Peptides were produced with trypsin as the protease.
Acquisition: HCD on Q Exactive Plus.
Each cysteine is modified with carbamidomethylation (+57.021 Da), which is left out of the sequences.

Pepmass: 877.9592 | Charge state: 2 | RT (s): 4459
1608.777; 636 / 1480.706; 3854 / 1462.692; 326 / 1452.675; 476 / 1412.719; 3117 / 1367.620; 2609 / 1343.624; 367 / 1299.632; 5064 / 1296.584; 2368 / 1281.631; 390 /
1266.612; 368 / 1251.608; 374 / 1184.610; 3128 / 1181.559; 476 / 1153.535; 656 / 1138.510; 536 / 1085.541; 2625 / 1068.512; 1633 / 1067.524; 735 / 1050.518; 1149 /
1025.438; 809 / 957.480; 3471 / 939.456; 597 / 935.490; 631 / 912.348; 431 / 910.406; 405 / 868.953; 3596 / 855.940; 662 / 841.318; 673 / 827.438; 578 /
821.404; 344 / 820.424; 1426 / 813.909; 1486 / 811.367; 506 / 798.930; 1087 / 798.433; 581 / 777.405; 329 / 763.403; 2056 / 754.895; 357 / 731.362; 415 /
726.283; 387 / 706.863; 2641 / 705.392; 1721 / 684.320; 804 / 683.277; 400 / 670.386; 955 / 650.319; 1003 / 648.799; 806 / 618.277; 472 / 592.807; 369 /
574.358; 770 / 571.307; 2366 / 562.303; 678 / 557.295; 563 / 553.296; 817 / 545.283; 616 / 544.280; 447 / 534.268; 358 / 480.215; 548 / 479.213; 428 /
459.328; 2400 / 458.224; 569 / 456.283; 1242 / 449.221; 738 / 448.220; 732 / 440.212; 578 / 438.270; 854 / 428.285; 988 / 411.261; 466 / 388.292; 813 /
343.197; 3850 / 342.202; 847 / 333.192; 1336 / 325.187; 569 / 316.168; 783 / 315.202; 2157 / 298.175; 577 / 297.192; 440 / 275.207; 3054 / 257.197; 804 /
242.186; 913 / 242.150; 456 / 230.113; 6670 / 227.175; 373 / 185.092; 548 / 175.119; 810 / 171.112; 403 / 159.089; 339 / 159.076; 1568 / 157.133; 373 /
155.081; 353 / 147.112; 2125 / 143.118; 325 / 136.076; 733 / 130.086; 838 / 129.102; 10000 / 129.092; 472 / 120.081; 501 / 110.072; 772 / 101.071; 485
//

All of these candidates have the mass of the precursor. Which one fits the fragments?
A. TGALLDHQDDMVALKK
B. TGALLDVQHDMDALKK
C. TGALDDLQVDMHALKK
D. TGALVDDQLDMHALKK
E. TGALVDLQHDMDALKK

Answer B: TGALLDVQHDMDALKK. Matched b and y ions per candidate: 24 for A, 32 for B, 19 for C, 19 for D and 29 for E.

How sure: 99%
Peak assignments:
129.102,y1-H2O
230.113,b3
1299.632,y11
1480.706,b14
343.197,b4
868.953,p-H2O^2
957.480,y8
1184.610,y10
1412.719,y12
275.207,y2
706.863,y12^2
1085.541,y9
1367.620,b13
459.328,y4
1296.584,b12
571.307,b6
315.202,a4
147.112,y1
763.403,y13^2
705.392,y6
1068.512,y9-NH3
159.076,b2
820.424,y7
456.283,b5
1050.518,b10
798.930,y14^2
650.319,y11^2
428.285,a5
242.186,int LK
438.270,b5-H2O
342.202,int LLD
130.086,y1-NH3
553.296,b6-H2O
388.292,y3
648.799,b12^2
257.197,y2-H2O
684.320,b13^2
110.072,Imm-H
574.358,y5
1067.524,y9-H2O
935.490,b9
798.433,b8
827.438,y15^2
325.187,b4-H2O
101.071,Imm-Q
1181.559,b11
242.150,int GAL
1281.631,y11-H2O
227.175,int LL
592.807,y10^2
534.268,y9-H2O^2
754.895,y13-NH3^2
1462.692,b14-H2O